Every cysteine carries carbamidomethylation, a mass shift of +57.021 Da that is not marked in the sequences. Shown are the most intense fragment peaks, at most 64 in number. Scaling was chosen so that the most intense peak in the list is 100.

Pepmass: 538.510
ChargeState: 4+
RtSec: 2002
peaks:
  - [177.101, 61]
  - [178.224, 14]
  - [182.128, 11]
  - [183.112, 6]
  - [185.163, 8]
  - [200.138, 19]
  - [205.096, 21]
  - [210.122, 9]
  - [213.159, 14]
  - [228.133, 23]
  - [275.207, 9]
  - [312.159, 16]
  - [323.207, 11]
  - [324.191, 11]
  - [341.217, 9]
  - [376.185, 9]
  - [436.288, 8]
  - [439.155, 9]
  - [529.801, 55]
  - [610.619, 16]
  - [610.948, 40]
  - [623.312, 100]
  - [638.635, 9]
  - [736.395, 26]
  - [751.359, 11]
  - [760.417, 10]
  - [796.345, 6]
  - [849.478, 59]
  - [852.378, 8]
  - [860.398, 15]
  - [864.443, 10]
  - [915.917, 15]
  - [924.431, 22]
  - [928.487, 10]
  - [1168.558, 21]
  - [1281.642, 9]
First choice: GFVQDDAHIFCTEEQVKK
Match probability: 90%
Mods: only the fixed ones; Chemical formula: C94H143N25O31S; Theoretical neutral mass: 2150.0103 Da; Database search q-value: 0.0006
Peak annotations: 177.10 a2, 205.10 b2, 275.21 y2, 439.16 internal DDAH, 760.42 y6, 860.40 y14 2+, 915.92 y15-NH3 2+, 924.43 y15 2+, 1168.56 y9, 1281.64 y10

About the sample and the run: Digestion was done with trypsin. The spectra come from Orbitrap Fusion Lumos, and fragmentation was by HCD.